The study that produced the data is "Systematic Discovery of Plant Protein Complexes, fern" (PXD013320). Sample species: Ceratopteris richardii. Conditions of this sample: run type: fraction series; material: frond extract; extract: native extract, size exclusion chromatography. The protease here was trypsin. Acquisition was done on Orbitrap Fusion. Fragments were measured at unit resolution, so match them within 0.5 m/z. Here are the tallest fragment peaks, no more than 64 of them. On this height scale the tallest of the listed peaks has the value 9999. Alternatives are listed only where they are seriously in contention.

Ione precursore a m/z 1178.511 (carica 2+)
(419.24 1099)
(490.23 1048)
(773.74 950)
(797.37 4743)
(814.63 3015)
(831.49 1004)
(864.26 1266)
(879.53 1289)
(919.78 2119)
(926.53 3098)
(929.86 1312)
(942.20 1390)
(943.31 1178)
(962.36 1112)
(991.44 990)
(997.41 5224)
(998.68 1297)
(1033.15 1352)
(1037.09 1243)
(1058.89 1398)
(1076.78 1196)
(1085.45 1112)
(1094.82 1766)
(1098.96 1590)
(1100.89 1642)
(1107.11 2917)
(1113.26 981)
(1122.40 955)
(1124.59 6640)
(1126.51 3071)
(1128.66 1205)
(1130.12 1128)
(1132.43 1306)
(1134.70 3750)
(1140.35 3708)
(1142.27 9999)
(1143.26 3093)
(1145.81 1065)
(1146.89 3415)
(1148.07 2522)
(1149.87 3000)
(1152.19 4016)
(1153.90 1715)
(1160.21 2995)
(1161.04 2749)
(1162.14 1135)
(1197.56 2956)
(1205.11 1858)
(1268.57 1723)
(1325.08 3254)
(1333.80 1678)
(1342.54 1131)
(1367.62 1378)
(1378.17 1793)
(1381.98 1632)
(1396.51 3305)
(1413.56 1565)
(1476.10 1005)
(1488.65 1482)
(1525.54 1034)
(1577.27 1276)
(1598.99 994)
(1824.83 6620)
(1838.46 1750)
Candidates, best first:
1. QSGASTGGNAEQAAEAEYEDAATK (confidence 90%)
PTMs: none; Formula: C94H146N28O43; Calculated mass: 2355.0099 Da; Intensity explained: 25%; Backbone bonds with an ion: 9 of 23; Protein: Uncharacterized protein (KP509_10G045700, A0A8T2U1D8); Protein positions: 655-678; Residues the ladder does not order: Q1-T6, G7-A10, Y18-K24
Peak assignments:
797.37  y7
831.49  b10
926.53  y8
997.41  y9
1126.51  y10
1197.56  y11
1268.57  y12
1342.54  b15-17
1396.51  y13
1413.56  b16-17
1525.54  y14
1824.83  y18